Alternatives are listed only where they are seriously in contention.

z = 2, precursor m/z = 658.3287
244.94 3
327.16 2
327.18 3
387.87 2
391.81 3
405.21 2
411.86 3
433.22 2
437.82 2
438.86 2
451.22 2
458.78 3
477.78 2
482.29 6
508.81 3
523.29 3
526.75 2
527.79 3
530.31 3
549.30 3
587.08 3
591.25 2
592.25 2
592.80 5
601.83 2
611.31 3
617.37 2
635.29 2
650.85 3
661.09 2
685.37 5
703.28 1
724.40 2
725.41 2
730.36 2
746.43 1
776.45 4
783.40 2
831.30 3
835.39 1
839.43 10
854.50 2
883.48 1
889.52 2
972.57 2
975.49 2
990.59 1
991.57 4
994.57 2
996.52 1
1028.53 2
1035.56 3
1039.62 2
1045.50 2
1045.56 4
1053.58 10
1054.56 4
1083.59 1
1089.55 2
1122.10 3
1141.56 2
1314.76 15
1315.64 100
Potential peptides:
* MMK[+86.0368]DLEGLHR | 40%
Peaks accounted for:
ion	m/z
y(4)	482.29
y(6)	724.40
y(7)	839.43
y(8)	1053.58
y(9) 2+	592.80
b(4)	592.25
b(9)	1141.56
y(8)-H2O	1035.56
precursor	1315.64

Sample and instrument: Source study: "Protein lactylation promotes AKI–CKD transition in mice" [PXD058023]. The material is from Mus musculus. The sample: material: kidney. Proteins were proteolysed with trypsin. Spectra from timsTOF Pro. Peaks come from MaxQuant's processed lists, in which most multiply charged fragments are given as 1+.